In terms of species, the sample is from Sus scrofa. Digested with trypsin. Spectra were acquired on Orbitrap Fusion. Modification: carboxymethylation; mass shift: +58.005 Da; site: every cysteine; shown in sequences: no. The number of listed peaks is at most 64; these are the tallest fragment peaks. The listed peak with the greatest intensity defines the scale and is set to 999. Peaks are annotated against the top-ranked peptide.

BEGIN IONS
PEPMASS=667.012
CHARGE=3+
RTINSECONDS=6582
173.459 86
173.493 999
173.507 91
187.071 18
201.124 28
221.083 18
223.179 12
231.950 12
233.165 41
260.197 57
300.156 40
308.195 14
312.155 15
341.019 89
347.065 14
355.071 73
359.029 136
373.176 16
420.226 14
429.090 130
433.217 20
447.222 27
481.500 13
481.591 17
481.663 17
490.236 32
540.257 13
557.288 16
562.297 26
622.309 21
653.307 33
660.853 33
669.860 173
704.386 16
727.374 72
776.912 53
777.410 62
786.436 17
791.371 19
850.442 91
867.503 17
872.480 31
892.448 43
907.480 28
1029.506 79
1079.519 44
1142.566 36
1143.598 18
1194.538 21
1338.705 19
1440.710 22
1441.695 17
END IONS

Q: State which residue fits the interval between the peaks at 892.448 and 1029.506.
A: Measured gap 137.058 versus residue mass 137.059: a match to histidine (H).

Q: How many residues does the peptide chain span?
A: Residues: 18.

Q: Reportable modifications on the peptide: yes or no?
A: Nope.

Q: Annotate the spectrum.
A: 260.197 = y(2) | 892.448 = y(8) | 1029.506 = y(9) | 1338.705 = y(12) | 669.860 = y(12) 2+ | 727.374 = y(13) 2+ | 776.912 = y(14) 2+ | 850.442 = y(15) 2+ | 187.071 = b(2) | 300.156 = b(3) | 447.222 = b(4) | 660.853 = y(12)-H2O 2+ | 312.155 = internal-VDP | 777.410 = y(14) 2+ M+1

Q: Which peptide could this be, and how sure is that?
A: ADIFVDPVLHTACALDIK
Probability: 99%

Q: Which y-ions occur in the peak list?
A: y2, y8, y9, y12, y13, y14 and y15.

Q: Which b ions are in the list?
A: b2, b3 and b4.

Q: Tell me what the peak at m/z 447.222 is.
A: m/z 447.222 corresponds to b(4), i.e. the first 4 residues (ADIF), charge 1+.

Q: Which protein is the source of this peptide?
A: Golgi apparatus protein 1 (GLG1, A0A8D1DBD3), residues 1065 to 1082; it is shared, with other genes numbering 20.